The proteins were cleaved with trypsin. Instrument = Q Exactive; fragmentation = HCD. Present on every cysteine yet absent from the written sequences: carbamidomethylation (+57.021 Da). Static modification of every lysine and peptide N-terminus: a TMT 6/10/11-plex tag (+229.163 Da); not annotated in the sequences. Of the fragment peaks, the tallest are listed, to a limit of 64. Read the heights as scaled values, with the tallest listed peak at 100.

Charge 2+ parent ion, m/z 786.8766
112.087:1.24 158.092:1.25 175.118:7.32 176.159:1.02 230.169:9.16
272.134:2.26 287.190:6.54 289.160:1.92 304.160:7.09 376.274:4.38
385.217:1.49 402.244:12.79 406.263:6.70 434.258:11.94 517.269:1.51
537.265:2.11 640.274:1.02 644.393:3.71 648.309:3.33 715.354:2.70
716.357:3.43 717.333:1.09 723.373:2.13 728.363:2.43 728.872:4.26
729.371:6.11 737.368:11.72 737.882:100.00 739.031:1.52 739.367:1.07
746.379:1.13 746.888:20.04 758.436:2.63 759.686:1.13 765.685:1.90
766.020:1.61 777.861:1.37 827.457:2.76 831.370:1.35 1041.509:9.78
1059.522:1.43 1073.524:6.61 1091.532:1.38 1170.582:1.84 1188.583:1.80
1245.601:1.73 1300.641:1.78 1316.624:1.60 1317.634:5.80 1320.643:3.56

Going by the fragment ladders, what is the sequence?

A neutral mass of 1571.739 Da follows from the precursor at m/z 786.8766 with charge 2+.

The y series goes from the C-terminus, and its starting value is water plus a proton (19.018):
y1 175.118: +156.100 = R
y2 289.160: +114.042 = N
y3 402.244: +113.084 = L/I
y4 517.269: +115.025 = D
y5 648.309: +131.040 = M
Step from the last y ion to MH+: 924.44 = an unread stretch

b series from the N-terminal end, starting value H+ (1.007):
b1 287.190: +286.183 = G with the terminal +229.16
b2 434.258: +147.068 = F
b4 644.393: +210.135 = a gap that could be L/I + P
b5 758.436: +114.043 = N

The complement of y 648.309 lies 167.01 from b 758.436: S(+79.97)

What the steps support is GF<gap 210.135>NS[Phospho]MDLNR; they leave the rest open. I and L are not distinguished.

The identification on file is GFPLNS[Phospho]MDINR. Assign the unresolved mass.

Gap 210.135 -> PL (210.137)
Whole peptide: calculated 1571.737 Da, measured 1571.739.

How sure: near certain
Peak assignments: y(1) +R = 175.118, y(2) +N = 289.160, y(3) +I = 402.244, y(4) +D = 517.269, y(5) +M = 648.309, b(1) +G = 287.190, b(2) +F = 434.258, b(4) +PL = 644.393, b(5) +N = 758.436, y(1)-NH3 = 158.092, y(2)-NH3 = 272.134, y(3)-NH3 = 385.217, y(6)-H3PO4 = 717.333, y(7)-H3PO4 = 831.370, y(9)-H3PO4 = 1041.509, y(10)-H3PO4 = 1188.583, b(6)-H3PO4 = 827.457, b(8)-H3PO4 = 1073.524, b(10)-H3PO4 = 1300.641, a(2) = 406.263, prec-H3PO4++ = 737.882, prec-H2O++ = 777.861, imm R-NH3 = 112.087, intact tag = 230.169